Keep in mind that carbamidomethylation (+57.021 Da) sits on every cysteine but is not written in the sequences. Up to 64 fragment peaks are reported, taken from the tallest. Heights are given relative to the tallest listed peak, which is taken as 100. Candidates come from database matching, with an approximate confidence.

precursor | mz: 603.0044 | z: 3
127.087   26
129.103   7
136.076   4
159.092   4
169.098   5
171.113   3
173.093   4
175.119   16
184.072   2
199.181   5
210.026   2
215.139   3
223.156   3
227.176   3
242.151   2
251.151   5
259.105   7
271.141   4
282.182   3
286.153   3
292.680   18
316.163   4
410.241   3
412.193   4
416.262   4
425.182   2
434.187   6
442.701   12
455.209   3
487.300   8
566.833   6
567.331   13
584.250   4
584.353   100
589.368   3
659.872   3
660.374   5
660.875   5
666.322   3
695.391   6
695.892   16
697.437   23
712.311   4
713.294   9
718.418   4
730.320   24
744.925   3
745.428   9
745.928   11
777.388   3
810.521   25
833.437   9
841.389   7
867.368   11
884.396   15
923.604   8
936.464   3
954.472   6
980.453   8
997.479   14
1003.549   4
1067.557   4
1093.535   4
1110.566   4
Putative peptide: HIGM(ox)EEK(carb)ILLPAIQR (0.90)
Molecular formula: C79H135N23O23S
Monoisotopic mass: 1805.9822 Da
Protein match: Hemerythrin-like domain-containing protein (NITINOP_0167, A0A0S4KLA6)
Location: 52-66
Protein's organism: Candidatus Nitrospira
Neutral mass: 1805.991 Da
Residues whose order the peaks leave open: H1-I2, G3-M4, I13-Q14
What each peak is:
mz,ion
175.12,y(1)
416.26,y(3)
487.30,y(4)
584.35,y(5)
292.68,y(5)^2
697.44,y(6)
810.52,y(7)
923.60,y(8)
251.15,b(2)
455.21,b(4)
584.25,b(5)
713.29,b(6)
884.40,b(7)
442.70,b(7)^2
997.48,b(8)
1110.57,b(9)
286.15,y(2)-17
567.33,y(5)-17
867.37,b(7)-17
434.19,b(7)-17^2
980.45,b(8)-17
1093.54,b(9)-17
223.16,a(2)
169.10,internal-PA
171.11,internal-IG
199.18,internal-IL-28
227.18,internal-IL
242.15,internal-IQ
282.18,internal-LPA
410.24,internal-PAIQ

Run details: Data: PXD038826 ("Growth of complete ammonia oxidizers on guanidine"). Source organism: Candidatus Nitrospira inopinata. The protease here was trypsin. Acquisition: HCD on Q Exactive HF.